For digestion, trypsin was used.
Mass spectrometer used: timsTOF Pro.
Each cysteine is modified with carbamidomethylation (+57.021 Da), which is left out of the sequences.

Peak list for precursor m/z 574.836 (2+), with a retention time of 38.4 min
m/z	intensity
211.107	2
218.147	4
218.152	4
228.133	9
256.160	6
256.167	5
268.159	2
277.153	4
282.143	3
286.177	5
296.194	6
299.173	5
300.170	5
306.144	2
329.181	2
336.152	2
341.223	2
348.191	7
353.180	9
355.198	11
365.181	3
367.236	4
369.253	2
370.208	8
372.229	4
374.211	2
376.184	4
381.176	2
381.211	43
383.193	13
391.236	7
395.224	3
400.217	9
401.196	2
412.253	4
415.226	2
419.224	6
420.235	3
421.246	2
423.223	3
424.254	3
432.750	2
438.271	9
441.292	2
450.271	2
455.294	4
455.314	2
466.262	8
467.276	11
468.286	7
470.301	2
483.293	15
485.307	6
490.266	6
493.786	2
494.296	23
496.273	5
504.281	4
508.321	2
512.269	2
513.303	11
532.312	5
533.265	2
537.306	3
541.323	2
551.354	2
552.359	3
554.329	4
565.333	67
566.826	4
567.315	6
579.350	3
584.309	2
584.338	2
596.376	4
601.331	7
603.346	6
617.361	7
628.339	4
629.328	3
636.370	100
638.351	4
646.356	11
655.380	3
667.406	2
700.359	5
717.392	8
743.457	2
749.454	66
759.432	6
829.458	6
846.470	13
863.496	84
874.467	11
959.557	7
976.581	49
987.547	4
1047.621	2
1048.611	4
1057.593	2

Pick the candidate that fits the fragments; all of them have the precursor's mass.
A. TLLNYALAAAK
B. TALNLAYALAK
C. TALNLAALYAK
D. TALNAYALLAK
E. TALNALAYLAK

Answer: C, TALNLAALYAK.

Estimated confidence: 99%
Fragment assignments: 218.152 (y2) | 228.133 (int(LN)) | 256.167 (int(LAA)) | 277.153 (int(LY)) | 286.177 (b3) | 299.173 (int(ALN)) | 348.191 (int(ALY)) | 370.208 (int(NLAA)) | 381.211 (y3) | 383.193 (b4-17) | 400.217 (b4) | 412.253 (int(ALNL)) | 485.307 (a5) | 494.296 (y4) | 496.273 (b5-17) | 513.303 (b5) | 565.333 (y5) | 567.315 (b6-17) | 584.338 (b6) | 636.370 (y6) | 638.351 (b7-17) | 655.380 (b7) | 749.454 (y7) | 846.470 (y8-17) | 863.496 (y8) | 959.557 (y9-17) | 976.581 (y9) | 1047.621 (y10)